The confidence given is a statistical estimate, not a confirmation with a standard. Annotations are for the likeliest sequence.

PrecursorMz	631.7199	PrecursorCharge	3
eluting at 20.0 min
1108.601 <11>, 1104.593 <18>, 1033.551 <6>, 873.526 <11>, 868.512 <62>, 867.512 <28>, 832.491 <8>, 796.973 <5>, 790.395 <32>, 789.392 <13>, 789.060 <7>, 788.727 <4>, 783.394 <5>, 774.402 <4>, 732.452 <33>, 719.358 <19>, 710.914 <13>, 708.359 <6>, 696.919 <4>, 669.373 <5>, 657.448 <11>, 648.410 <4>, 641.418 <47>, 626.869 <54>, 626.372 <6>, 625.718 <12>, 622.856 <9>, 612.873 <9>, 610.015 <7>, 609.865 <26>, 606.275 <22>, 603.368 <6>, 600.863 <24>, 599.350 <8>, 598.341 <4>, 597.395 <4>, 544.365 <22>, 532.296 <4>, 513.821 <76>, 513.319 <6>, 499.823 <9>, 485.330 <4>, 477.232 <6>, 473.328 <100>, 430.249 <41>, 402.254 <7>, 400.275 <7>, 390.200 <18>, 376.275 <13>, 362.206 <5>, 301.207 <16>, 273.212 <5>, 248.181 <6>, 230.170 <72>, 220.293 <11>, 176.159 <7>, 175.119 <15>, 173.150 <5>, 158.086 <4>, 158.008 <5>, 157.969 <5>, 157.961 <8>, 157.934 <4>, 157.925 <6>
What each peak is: y1 +K[TMT6plex] at 376.275, y2 +P at 473.328, y3 +A at 544.365, y4 +P at 641.418, y6 +PE at 867.512, y8 2+ +AK[TMT6plex] at 648.410, y10 2+ +PA at 732.452, y11 2+ +E at 796.973, b1 +[TMT6plex]-A at 301.207, b2 +E at 430.249, b4 +PA at 598.341, b5 +A at 669.373, b6 2+ +K[TMT6plex] at 513.821, b8 2+ +PE at 626.869, b10 2+ +PA at 710.914, a1 at 273.212, a2 at 402.254, p-H2O 3+ at 625.718, int. PAAK[TMT6plex] at 597.395, tag ion at 230.170
Putative peptide: [TMT6plex]-AEPAAK[TMT6plex]PEPAPK[TMT6plex]
Estimated probability: 99%
Molecular formula: C78[13C]12H148N17[15N]3O23 | Precursor mass error: +2.1 ppm | Cleavages seen: 9 of 11 | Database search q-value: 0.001

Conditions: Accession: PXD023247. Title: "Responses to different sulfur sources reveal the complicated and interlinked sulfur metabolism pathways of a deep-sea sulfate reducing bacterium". Source organism: Oceanidesulfovibrio marinus. The sample: run type: fraction series; strain: CS1; material: cells. Cleaved with trypsin. Acquisition: HCD on Q Exactive Plus.